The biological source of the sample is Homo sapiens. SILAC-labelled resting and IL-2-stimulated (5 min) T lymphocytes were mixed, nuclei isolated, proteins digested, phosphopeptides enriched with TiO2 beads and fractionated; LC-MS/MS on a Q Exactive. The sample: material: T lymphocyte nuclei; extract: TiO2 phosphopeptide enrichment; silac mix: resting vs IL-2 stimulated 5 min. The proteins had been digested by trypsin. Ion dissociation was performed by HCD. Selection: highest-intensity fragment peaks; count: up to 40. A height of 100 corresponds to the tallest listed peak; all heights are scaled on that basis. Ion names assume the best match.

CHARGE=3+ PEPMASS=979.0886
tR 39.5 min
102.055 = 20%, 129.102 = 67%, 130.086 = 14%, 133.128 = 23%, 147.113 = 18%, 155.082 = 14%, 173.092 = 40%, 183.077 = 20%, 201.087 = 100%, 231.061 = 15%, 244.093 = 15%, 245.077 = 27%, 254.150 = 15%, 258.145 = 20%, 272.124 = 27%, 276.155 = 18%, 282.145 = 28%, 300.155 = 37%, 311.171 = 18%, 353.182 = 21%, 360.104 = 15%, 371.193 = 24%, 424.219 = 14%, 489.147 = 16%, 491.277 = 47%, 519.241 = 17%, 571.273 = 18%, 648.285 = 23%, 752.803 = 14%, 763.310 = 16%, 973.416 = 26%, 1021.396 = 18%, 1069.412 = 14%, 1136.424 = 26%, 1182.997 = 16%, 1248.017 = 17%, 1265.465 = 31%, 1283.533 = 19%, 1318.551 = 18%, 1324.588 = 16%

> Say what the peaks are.
102.055 a1, 129.102 y1-H2O, 130.086 y1-NH3, 147.113 y1, 173.092 a2, 183.077 b2-H2O, 201.087 b2, 244.093 int. NE, 245.077 int. ED, 258.145 y2-H2O, 272.124 int. AAE, 276.155 y2, 282.145 b3-H2O, 300.155 b3, 353.182 b4-H2O, 371.193 b4, 424.219 b5-H2O, 489.147 int. DEED, 519.241 y4, 571.273 b6, 648.285 y5, 752.803 y12-NH3++, 763.310 y6, 973.416 prec-NH3+++, 1021.396 y8, 1069.412 y17++, 1136.424 y9, 1182.997 y19++, 1265.465 y10, 1318.551 y22++

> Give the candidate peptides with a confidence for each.
- EAVAAEVKNEEEDQKEDEEDQ[Deamidated]NEEK, probability 0.90
- EAVAAEVKNEEEDQKEDEEDQN[Deamidated]EEK, probability 0.10

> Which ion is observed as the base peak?
Ion b2 is the peak at m/z 201.087: the first 2 residues (EA), charge 1+.

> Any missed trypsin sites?
2 missed, following K8 and K15.